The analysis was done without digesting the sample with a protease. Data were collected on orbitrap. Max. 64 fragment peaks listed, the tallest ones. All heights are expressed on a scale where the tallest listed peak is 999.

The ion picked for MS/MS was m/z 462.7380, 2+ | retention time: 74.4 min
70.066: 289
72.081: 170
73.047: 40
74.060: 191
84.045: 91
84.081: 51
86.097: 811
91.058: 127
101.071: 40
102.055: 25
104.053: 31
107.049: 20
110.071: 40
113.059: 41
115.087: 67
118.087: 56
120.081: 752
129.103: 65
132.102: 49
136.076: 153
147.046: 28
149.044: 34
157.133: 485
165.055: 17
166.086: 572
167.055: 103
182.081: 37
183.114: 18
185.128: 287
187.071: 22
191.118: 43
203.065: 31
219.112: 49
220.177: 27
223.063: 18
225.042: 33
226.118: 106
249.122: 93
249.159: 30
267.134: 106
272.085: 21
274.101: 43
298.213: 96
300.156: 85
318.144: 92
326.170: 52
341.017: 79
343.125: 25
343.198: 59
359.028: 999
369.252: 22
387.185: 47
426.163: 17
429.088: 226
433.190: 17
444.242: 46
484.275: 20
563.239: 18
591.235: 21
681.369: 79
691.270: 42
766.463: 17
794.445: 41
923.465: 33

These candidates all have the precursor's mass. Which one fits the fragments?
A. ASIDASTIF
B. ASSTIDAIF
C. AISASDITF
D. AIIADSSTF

Candidate D. Count of matched b and y ions: 2 for A, 1 for B, 4 for C and 6 for D.

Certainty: near certain, 99%
Fragment annotation:
* 74.060 = imm T
* 86.097 = imm L/I
* 120.081 = imm F
* 157.133 = a2
* 166.086 = y1
* 185.128 = b2
* 187.071 = internal AD
* 203.065 = internal DS
* 249.122 = y2-H2O
* 267.134 = y2
* 274.101 = internal ADS
* 298.213 = b3
* 300.156 = internal IAD
* 369.252 = b4
* 387.185 = internal IADS
* 484.275 = b5